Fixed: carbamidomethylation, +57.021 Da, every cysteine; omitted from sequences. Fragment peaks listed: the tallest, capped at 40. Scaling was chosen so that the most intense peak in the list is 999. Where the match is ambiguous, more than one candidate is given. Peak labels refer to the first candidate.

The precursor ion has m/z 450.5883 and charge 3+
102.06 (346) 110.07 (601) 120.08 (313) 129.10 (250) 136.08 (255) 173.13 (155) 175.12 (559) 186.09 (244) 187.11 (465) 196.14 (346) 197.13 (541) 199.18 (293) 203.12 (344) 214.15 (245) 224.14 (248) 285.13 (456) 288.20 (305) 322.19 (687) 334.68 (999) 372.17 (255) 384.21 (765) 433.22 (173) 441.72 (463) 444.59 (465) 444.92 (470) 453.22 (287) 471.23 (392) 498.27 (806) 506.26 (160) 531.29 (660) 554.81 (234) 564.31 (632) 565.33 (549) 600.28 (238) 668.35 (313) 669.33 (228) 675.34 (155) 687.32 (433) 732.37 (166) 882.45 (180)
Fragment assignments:
175.12: y1
288.20: y2
531.29: y4
668.35: y5
334.68: y5(2+)
384.21: y6(2+)
882.45: y7
441.72: y7(2+)
498.27: y8(2+)
554.81: y9(2+)
224.14: b2-H2O
565.33: b5-H2O
214.15: a2
444.59: prec-H2O(3+)
102.06: Imm-E
110.07: Imm-H
444.92: prec-H2O(3+) iso1
Possible sequences:
  QLILDVHNELR (0.99)
Mods: none
Formula: C59H100N18O18
Precursor error: -2.4 ppm
Share of listed intensity explained: 52%
Cleavages seen: 8 of 10
Precursor neutral mass: 1348.743 Da
Likely also present: HFSVEGQLEFR/3 at m/z 450.23, with b2 285.13, y2 322.19, b3 372.17, b4 471.23, y4 564.31, b5 600.28

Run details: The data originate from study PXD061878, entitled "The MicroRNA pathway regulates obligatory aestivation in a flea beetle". Source organism: Psylliodes chrysocephalus. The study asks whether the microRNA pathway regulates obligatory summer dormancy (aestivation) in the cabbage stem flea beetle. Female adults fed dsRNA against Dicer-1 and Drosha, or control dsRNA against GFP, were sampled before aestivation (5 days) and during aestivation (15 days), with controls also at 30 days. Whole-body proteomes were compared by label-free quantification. Sample conditions: material: whole body, adult females (pool of 4). Proteins were proteolysed with trypsin. Instrument: Q Exactive (fragmentation by HCD).